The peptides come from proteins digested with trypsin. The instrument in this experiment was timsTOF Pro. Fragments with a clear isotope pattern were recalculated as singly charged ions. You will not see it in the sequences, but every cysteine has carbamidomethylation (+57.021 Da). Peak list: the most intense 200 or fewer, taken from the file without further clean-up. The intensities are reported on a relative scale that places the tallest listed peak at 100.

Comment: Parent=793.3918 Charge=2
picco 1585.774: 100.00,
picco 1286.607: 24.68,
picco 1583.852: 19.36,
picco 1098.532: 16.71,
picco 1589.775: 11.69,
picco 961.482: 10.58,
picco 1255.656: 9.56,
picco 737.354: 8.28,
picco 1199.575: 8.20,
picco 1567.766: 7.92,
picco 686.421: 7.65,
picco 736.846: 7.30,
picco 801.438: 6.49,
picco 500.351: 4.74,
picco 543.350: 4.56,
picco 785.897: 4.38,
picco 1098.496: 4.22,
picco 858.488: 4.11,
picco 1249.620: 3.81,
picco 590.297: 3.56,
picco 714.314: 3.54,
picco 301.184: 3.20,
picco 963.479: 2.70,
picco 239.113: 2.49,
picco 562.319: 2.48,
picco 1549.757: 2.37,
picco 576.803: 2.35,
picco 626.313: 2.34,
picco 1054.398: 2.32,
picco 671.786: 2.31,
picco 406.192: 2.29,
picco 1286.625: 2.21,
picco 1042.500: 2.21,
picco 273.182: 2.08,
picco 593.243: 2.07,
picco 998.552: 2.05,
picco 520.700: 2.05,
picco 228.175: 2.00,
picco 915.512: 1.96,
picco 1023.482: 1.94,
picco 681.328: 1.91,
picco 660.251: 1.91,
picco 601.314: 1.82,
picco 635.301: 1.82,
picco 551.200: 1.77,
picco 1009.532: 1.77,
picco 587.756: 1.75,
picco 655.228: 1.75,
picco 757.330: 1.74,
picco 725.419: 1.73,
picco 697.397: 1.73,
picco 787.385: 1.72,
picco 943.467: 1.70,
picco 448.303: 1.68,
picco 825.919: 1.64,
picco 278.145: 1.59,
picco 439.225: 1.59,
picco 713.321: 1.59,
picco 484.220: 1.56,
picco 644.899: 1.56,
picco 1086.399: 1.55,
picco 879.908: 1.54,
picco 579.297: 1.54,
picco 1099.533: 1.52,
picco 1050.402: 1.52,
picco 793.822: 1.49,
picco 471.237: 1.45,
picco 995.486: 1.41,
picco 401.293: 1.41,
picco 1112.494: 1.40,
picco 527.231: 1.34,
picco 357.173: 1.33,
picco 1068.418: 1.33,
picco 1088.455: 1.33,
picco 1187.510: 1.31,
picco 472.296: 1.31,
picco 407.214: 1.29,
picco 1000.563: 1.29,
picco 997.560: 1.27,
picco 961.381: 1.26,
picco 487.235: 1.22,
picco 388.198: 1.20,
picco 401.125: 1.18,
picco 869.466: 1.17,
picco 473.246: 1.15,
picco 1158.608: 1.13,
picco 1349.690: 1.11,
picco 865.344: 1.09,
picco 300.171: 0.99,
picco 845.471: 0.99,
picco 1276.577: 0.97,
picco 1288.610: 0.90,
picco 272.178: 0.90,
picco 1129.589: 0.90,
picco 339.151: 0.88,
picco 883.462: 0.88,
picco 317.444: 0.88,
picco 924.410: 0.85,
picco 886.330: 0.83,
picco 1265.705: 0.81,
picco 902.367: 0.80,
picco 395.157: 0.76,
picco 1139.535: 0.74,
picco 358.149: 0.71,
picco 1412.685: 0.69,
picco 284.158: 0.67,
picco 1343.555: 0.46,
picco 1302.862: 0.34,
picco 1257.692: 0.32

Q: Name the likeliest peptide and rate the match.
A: LWSTHCDGEVLLR, 0.99

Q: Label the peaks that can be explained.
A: 1585.774 precursor, 1286.607 y11, 1098.532 y9, 961.482 y8, 737.354 y12++ isotope, 1199.575 y10, 686.421 y6, 736.846 y12++, 801.438 y7, 500.351 y4, 593.243 b10++, 635.301 y11-NH3++, 943.467 y8-H2O, 1099.533 y9 isotope, 401.293 y3, 1068.418 b9-H2O, 300.171 b2, 272.178 a2